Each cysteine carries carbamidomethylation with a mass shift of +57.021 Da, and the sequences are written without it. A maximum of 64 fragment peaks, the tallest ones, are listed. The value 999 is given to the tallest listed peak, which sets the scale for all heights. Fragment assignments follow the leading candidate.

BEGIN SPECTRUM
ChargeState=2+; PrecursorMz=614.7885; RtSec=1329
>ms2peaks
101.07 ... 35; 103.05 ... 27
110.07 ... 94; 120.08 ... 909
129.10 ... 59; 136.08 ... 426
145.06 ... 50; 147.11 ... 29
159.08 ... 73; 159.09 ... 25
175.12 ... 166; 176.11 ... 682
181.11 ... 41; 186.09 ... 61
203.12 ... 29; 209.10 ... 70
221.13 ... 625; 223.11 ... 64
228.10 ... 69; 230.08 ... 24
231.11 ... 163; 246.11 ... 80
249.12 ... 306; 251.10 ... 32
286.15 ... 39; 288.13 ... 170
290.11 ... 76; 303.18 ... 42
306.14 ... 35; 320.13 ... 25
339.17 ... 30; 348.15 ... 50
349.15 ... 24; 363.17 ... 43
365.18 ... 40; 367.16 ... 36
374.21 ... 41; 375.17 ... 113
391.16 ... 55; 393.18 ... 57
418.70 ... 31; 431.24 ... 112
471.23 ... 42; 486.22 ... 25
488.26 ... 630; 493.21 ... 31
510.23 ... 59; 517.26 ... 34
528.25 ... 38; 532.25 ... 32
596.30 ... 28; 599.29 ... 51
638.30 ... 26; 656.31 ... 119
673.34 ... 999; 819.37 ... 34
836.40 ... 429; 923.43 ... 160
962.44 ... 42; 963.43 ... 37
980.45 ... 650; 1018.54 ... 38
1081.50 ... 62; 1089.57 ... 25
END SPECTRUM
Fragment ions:
mz,ion
175.12,y1
303.18,y2
374.21,y3
431.24,y4
488.26,y5
673.34,y7
836.40,y8
418.70,y8^2
923.43,y9
980.45,y10
1081.50,y11
249.12,b2
306.14,b3
393.18,b4
286.15,y2-17
471.23,y5-17
599.29,y6-17
656.31,y7-17
819.37,y8-17
962.44,y10-18
963.43,y10-17
532.25,y11-18^2
231.11,b2-18
288.13,b3-18
375.17,b4-18
221.13,a2
365.18,a4
145.06,internal GS
159.08,internal TG
223.11,internal SY-28
228.10,internal TGS-18
246.11,internal TGS
251.10,internal SY
349.15,internal YGQ
101.07,immonium Q
120.08,immonium F
136.08,immonium Y
Peptide call: FTGSYGQGGAQR (confident, 99%)
Modified residues: none
Molecular formula: C52H77N17O18
Precursor mass error: -0.7 ppm
Backbone bonds with an ion: 10 of 11
Neutral mass: 1227.562 Da

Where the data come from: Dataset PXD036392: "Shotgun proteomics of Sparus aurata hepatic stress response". The biological material was derived from Sparus aurata. Sample details: material: liver; trial: hypoxia; time: 48 h. The digest was prepared with trypsin. Spectra were acquired on Q Exactive.